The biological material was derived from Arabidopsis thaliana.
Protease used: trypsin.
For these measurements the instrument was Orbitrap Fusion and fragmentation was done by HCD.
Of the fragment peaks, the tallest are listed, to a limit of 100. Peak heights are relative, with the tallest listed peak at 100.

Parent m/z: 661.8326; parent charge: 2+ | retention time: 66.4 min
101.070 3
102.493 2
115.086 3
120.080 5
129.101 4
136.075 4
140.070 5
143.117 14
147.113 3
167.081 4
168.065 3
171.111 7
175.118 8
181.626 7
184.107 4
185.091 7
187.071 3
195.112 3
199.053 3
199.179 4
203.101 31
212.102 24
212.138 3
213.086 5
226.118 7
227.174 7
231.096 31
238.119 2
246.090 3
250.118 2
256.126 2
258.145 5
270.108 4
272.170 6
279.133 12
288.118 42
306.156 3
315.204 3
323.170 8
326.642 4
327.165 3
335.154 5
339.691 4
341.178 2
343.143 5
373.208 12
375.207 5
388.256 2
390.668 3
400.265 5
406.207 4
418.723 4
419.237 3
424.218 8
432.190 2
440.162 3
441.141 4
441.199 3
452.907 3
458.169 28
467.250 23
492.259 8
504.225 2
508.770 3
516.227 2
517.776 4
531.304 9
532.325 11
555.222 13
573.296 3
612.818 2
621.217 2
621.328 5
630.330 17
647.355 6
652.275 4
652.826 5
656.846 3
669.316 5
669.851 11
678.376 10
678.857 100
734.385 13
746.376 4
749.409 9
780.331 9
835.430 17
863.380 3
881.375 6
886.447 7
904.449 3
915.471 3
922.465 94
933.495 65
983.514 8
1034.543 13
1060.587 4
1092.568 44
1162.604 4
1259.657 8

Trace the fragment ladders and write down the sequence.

The precursor ion (m/z 661.8326, charge 2+) has a neutral mass of 1321.651 Da.

y ladder (C-terminus first), start = water + proton (19.018):
y1 175.118: +156.100 = R
y2 306.156: +131.038 = M
y3 419.237: +113.081 = L/I
y4 532.325: +113.088 = L/I
y5 647.355: +115.030 = D
y6 734.385: +87.030 = S
y7 835.430: +101.045 = T
y8 922.465: +87.035 = S
y10 1092.568: +170.103 = a gap that could be A + V, or G + L/I
From the last y ion to the whole peptide (MH+): 230.09 = a gap that could be E + T, or M + V

Reading from the N-terminal end, the b series starts at a proton (1.007):
b2 231.096: +230.089 = a gap that could be E + T
b3 288.118: +57.022 = G

b 288.118 plus y 922.465 differs from the neutral mass plus two protons by 113.08 = L/I

Combined: [230.089 Da]GLSTSDLLMR. These steps give only the mass of each gap. Mass does not tell L from I, so L stands for either.

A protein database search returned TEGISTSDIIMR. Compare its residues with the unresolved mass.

- TE: calculated 230.090, observed 230.089
Total: 1321.655 Da calculated, 1321.651 Da from the precursor.

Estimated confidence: high, 99%
Fragment ions:
175.118 → y1
203.101 → a2
213.086 → b2-H2O
231.096 → b2
258.145 → int GIS
270.108 → b3-H2O
288.118 → b3
306.156 → y2
419.237 → y3
532.325 → y4
630.330 → y5-NH3
647.355 → y5
652.826 → p-H2O++
734.385 → y6
835.430 → y7
904.449 → y8-H2O
922.465 → y8
1092.568 → y10